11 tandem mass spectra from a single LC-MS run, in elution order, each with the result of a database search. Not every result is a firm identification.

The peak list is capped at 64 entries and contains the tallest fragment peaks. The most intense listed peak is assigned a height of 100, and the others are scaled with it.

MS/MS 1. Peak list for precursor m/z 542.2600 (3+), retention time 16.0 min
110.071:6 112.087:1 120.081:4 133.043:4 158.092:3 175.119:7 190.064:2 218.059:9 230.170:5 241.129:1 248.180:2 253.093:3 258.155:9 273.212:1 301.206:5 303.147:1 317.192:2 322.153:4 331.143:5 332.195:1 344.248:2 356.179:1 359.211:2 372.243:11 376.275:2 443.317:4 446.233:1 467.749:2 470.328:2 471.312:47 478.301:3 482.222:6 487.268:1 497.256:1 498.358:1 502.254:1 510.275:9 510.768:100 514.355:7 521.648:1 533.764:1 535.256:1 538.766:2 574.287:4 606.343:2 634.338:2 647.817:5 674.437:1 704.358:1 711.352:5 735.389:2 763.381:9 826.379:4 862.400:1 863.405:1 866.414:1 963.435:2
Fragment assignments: no assignments
Putative IDs: no peptide assigned

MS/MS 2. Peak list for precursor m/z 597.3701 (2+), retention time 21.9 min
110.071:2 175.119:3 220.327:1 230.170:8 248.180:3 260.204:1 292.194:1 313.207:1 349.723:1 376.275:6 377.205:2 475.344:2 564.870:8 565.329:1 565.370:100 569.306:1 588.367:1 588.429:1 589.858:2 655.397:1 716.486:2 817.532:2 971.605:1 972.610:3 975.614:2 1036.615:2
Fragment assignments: y1 +K[+229.1629] (376.28) | y2 +V (475.34) | y6 (817.53) | b1 +[+229.1629]-M[+15.9949] (377.21) | b5-CH4SO (655.40) | precursor-CH4SO++ (565.37) | precursor-H2O++ (588.37) | cleaved tag (230.17)
Putative IDs:
- [+229.1629]-M[+15.9949]ATVAVK[+229.1629] 60%
- other 40%

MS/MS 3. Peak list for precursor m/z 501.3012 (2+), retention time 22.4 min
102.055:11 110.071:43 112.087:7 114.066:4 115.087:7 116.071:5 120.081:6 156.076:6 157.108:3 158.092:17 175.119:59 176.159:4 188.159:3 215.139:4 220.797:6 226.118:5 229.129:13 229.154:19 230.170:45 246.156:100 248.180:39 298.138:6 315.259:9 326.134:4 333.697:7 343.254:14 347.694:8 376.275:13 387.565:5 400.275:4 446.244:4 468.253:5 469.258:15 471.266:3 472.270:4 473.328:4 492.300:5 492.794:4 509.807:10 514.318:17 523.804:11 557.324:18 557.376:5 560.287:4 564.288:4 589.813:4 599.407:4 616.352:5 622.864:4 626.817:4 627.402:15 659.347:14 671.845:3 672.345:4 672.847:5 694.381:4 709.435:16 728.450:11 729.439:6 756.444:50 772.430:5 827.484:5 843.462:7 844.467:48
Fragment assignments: y1 +R (175.12) | y2 +A (246.16) | y6 (659.35) | b1 +[+229.1629]-I (343.25) | b2 +G (400.28) | b3 +N (514.32) | b4 +L (627.40) | b5 +E (756.44) | b6 +A (827.48) | y1-H2O (157.11) | y1-NH3 (158.09) | y2-NH3 (229.13) | a1 (315.26) | a4 (599.41) | a5 (728.45) | precursor-H2O++ (492.30) | immonium E (102.06) | immonium R-NH3 (112.09) | cleaved tag (230.17)
Putative IDs:
- [+229.1629]-IGNLEAR 80%
- other 20%

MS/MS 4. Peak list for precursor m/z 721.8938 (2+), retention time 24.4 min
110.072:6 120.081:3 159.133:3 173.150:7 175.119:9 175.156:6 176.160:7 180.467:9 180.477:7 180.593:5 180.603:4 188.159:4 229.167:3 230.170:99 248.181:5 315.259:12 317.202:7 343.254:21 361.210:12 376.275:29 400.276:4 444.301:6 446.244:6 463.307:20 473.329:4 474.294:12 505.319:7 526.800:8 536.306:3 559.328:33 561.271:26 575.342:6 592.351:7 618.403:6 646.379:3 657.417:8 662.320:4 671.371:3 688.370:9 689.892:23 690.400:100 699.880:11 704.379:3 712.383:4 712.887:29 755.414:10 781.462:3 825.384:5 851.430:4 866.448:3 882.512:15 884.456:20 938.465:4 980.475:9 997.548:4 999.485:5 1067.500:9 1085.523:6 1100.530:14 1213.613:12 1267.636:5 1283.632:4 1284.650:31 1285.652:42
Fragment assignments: y1 +K[+229.1629] (376.28) | y2 +S (463.31) | y3 +E (592.35) | y4 +Y (755.41) | y5 +E (884.46) | y6 +D (999.49) | y7 +T (1100.53) | b1 +[+229.1629]-L (343.25) | b2 +T (444.30) | b3 +D (559.33) | b4 +E (688.37) | b5 +Y (851.43) | b6 +E (980.48) | b7 +S (1067.50) | y5-H2O (866.45) | a1 (315.26) | precursor-H2O++ (712.89) | cleaved tag (230.17)
Putative IDs:
- [+229.1629]-LTDEYESK[+229.1629] 98%

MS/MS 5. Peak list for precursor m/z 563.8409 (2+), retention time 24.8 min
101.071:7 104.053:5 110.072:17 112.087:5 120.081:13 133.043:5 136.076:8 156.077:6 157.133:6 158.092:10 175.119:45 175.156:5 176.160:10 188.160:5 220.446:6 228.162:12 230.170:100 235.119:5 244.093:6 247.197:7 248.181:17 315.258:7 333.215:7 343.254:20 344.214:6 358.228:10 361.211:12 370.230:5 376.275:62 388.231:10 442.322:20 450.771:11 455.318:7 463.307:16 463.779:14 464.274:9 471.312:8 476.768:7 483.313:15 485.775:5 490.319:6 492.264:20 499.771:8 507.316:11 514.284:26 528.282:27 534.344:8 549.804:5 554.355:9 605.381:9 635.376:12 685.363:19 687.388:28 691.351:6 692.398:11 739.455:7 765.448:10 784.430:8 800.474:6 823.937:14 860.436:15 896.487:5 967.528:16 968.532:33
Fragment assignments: y1 +R (175.12) | y4 +AAA (388.23) | y7 +PAE (685.36) | y8 +V (784.43) | b1 +[+229.1629]-L (343.25) | b2 +V (442.32) | b5 +PAE (739.46) | y1-NH3 (158.09) | a1 (315.26) | immonium R-NH3 (112.09) | cleaved tag (230.17)
Putative IDs:
- [+229.1629]-LVPAEAAAR 45%
- other 55%

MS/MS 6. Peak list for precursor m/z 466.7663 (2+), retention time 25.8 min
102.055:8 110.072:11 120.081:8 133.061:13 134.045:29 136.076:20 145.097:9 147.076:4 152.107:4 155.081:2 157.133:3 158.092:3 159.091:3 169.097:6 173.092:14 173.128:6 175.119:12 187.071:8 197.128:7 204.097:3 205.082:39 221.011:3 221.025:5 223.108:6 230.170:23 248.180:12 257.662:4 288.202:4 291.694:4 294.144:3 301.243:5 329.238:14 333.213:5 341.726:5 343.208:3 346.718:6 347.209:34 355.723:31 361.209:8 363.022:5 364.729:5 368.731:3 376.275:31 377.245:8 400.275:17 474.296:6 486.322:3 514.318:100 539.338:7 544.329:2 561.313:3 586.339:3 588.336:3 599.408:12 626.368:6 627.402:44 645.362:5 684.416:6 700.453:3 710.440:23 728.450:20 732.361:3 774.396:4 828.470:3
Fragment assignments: no assignments
Putative IDs: no confident match

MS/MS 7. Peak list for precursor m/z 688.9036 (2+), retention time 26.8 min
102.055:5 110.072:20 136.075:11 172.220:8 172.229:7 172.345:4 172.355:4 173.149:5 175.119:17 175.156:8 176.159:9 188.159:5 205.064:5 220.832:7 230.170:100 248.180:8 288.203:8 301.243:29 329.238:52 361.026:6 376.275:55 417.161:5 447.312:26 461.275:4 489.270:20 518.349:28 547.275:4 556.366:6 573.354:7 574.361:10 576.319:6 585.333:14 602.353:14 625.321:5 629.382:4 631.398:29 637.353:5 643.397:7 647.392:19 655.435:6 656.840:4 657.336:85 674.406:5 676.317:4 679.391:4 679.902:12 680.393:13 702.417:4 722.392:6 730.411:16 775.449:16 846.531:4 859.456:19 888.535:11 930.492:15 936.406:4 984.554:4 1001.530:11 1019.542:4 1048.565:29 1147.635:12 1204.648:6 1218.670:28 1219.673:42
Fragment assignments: y1 +K[+229.1629] (376.28) | y2 +A (447.31) | y3 +A (518.35) | y4 +E (647.39) | b4 (730.41) | b5 +E (859.46) | b6 +A (930.49) | b7 +A (1001.53) | y4-H2O (629.38) | a4 (702.42) | precursor-H2O++ (679.90) | precursor-NH3++ (680.39) | immonium E (102.06) | cleaved tag (230.17)
Putative IDs:
- [+42.0106]-MK[+229.1629]QAEAAK[+229.1629] 45%
- [+42.0106]-MK[+229.1629]AQEAAK[+229.1629] 10%
- other 45%

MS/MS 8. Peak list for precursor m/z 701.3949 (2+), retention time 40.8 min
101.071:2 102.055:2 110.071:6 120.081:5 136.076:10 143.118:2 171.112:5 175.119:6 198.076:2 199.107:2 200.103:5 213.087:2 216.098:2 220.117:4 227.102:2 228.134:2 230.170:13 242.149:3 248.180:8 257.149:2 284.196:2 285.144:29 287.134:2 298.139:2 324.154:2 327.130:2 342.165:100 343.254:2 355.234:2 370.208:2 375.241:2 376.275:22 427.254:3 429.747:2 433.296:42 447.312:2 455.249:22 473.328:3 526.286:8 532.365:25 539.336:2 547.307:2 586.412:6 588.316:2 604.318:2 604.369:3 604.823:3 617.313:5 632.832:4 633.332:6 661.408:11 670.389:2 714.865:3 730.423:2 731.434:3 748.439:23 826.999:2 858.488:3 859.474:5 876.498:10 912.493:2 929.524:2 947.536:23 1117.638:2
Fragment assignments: no assignments
Putative IDs: unidentified

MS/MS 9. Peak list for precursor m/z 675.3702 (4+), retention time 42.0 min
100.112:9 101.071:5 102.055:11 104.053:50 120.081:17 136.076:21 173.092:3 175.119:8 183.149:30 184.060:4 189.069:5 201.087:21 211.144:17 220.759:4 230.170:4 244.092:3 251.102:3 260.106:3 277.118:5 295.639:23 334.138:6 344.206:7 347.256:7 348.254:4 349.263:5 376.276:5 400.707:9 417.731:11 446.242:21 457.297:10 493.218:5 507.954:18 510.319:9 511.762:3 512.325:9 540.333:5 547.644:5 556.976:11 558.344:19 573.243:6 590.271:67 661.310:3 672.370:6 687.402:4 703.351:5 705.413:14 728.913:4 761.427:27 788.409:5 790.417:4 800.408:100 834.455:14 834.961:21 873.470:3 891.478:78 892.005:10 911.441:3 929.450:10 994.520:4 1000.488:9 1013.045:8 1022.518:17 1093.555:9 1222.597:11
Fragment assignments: no assignments
Putative IDs: no peptide assigned
Part of the spectrum fits: [+229.1629]-NITFEGMAEPLPSC[+57.0215]AR (3+, m/z 674.67): y1 (175.12) | b2 (457.30) | y4 (493.22) | b3 (558.34) | y5 (590.27) | y6 (703.35) | b4 (705.41) | y7 (800.41) | b5 (834.46) | b6 (891.48) | y8 (929.45) | y9 (1000.49) | b7 (1022.52) | b8 (1093.56) | b9 (1222.60)

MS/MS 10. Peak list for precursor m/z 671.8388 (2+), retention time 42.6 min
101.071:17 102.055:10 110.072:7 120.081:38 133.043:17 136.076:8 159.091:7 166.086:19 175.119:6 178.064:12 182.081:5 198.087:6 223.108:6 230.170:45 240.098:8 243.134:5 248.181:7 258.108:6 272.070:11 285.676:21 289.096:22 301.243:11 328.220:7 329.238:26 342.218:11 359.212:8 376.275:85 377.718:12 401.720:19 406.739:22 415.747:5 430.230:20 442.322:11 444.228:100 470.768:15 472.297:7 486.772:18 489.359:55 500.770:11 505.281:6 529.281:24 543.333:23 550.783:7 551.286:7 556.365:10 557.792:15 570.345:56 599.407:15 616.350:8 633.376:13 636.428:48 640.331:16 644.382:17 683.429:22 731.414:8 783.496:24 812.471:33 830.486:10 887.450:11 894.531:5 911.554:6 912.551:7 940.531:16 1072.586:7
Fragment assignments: no assignments
Putative IDs: none found

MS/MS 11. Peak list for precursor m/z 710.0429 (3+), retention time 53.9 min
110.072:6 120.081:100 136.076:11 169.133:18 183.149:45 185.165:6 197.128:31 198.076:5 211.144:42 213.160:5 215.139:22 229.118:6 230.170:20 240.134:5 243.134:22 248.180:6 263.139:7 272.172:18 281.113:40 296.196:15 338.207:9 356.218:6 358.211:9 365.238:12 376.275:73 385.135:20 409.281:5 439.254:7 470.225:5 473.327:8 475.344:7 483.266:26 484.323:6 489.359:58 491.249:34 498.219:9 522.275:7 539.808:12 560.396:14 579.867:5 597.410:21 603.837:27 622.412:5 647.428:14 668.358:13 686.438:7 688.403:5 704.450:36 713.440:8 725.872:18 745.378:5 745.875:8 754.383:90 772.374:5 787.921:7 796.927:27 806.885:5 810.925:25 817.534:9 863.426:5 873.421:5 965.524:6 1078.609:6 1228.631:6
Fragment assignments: no assignments
Putative IDs: no reliable match
Part of the spectrum fits: [+229.1629]-ELLTSYEYPGDDIPVVLGSALK[+229.1629] (4+, m/z 710.15): y1 (376.28) | y2 (489.36) | y3 (560.40) | y4 (647.43) | y5 (704.45) | y6 (817.53) | b8 (1228.63)

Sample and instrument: Taxonomy: Oceanidesulfovibrio marinus. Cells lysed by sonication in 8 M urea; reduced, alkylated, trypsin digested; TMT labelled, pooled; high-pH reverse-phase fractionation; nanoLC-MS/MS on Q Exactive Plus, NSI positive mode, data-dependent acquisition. Conditions of this sample: run type: fraction series; strain: CS1; material: cells. The peptides come from proteins digested with trypsin. Precursors were fragmented using HCD; instrument: Q Exactive Plus.